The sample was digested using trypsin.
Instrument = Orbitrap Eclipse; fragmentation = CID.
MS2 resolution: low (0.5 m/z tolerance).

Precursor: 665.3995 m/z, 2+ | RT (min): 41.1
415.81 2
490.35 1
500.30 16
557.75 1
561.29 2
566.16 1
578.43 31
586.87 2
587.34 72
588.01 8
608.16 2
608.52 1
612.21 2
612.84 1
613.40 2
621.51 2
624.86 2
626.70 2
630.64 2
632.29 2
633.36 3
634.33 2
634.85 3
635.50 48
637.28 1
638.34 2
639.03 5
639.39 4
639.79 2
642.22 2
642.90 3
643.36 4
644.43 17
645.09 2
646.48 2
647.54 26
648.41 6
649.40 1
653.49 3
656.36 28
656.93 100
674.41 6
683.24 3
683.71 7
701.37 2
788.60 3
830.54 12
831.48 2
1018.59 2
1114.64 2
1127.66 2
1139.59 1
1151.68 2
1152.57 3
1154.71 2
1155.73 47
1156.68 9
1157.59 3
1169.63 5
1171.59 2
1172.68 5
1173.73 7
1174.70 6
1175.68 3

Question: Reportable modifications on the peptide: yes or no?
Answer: Yes. The peptide carries the following: a TMTpro tag on the N-terminus.

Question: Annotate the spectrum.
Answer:
500.30  y4
578.43  b8++
638.34  y5-H2O
639.39  y5-NH3
646.48  a4
674.41  b4
830.54  b5
831.48  b5 isotope
1127.66  a8
1155.73  b8
1156.68  b8 isotope

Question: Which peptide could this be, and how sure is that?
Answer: (+304.21)-GQALRPVER
Estimated confidence: very strong

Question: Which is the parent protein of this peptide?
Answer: Uncharacterized protein (KY5_1702, A0A291Q4L7), residues 202 to 210.

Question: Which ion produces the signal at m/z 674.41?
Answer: The annotation at m/z 674.41 is b4, which stands for the first 4 residues (GQAL), charge 1+.

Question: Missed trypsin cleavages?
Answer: None were missed.